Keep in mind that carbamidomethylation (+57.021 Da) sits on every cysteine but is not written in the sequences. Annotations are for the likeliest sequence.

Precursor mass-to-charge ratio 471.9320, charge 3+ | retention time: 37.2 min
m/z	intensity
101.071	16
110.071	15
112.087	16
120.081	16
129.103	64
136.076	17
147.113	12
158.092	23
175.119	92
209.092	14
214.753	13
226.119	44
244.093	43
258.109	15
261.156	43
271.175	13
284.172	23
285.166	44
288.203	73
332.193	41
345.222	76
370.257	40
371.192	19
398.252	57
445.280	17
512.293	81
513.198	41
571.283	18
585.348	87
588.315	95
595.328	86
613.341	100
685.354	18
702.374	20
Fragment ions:
101.071: imm(Q)
112.087: imm(R-NH3)
129.103: y1-H2O
147.113: y1
261.156: y2
285.166: b3
332.193: y3
370.257: a4
371.192: internal QEL
398.252: b4
445.280: y4
512.293: b5
585.348: a6
595.328: b6-H2O
613.341: b6
685.354: y6-NH3
702.374: y6
Proposed peptide: RAGINTVQELANK - 0.99
Mods: none | Molecular formula: C59H104N20O20 | Theoretical neutral mass: 1412.7736 Da | Mass error: +0.4 ppm | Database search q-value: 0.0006 | Species: Bacillus subtilis

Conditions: organism=Bacillus subtilis. The sample: extract: phosphopeptide enrichment. The digestion used trypsin. Instrument used: TripleTOF 5600.